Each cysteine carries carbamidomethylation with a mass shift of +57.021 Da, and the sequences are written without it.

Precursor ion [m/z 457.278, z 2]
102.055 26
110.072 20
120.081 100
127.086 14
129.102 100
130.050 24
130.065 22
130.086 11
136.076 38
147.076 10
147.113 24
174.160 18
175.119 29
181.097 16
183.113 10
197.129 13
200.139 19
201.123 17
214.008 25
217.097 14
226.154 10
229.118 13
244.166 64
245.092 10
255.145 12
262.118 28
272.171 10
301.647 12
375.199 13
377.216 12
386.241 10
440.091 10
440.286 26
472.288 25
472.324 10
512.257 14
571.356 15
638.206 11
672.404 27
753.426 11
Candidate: FNLVPVPK
Confidence: 99%
Other contenders: none found
Mods: none | Elemental formula: C45H72N10O10 | Monoisotopic mass: 912.5433 Da | Bond coverage: 5 of 7 | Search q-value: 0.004 | Species: Xenopus laevis | Precursor neutral mass: 912.541 Da | Stretches of unproven order: F1-N2, P5-V6
Labelled peaks:
147.113 → y1
244.166 → y2
440.286 → y4
262.118 → b2
375.199 → b3
129.102 → y1-H2O
130.086 → y1-NH3
226.154 → y2-H2O
245.092 → b2-NH3
120.081 → immonium F

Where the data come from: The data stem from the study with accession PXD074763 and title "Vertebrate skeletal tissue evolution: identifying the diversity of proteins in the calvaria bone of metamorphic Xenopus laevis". The biological material was derived from Xenopus laevis. The sample: material: calvaria bone (frontoparietal); time: stage NF60 (metamorphic tadpole). The sample was digested using trypsin. Spectra were acquired by HCD fragmentation; the instrument was Q Exactive HF-X.